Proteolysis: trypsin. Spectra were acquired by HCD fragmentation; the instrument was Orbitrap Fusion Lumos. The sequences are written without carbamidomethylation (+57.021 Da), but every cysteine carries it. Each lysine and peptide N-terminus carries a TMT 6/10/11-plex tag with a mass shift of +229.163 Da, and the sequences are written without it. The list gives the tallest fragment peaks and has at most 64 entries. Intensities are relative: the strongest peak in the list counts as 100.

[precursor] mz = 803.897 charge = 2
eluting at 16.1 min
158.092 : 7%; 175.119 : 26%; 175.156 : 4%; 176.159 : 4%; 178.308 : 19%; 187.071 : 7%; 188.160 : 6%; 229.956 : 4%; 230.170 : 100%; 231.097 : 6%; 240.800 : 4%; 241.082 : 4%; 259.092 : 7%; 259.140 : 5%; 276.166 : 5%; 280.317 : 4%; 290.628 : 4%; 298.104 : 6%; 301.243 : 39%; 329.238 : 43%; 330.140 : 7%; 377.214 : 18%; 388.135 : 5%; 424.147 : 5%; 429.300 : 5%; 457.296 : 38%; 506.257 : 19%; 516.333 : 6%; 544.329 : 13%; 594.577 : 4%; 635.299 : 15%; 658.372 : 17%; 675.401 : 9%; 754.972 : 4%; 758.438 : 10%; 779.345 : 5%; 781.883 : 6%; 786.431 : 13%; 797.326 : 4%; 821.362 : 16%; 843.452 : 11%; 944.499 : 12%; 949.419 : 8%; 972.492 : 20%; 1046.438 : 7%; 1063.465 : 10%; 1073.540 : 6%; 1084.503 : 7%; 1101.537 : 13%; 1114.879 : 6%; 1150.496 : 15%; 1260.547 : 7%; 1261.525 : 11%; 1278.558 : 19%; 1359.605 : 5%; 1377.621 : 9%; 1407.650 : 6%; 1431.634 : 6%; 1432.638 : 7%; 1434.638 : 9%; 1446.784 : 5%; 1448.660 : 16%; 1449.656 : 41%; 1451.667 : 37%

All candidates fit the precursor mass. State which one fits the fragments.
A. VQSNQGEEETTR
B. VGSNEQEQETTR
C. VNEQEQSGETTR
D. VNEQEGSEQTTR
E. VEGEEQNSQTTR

A, i.e. VQSNQGEEETTR. b and y ions matched to peaks: 18 for A, 7 for B, 7 for C, 5 for D and 5 for E.

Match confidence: 0.99
Fragment annotation:
158.092 → y1-17
175.119 → y1
187.071 → GE internal
230.170 → intact tag
231.097 → ET internal
241.082 → EE-18 internal
259.092 → EE internal
259.140 → y2-17
276.166 → y2
301.243 → a1
329.238 → b1
330.140 → QSN internal
377.214 → y3
388.135 → EEE internal
429.300 → a2
457.296 → b2
506.257 → y4
516.333 → a3
544.329 → b3
635.299 → y5
658.372 → b4
758.438 → a5
786.431 → b5
821.362 → y7
843.452 → b6
944.499 → a7
949.419 → y8
972.492 → b7
1046.438 → y9-17
1063.465 → y9
1073.540 → a8
1084.503 → b8-17
1101.537 → b8
1150.496 → y10
1260.547 → y11-18
1261.525 → y11-17
1278.558 → y11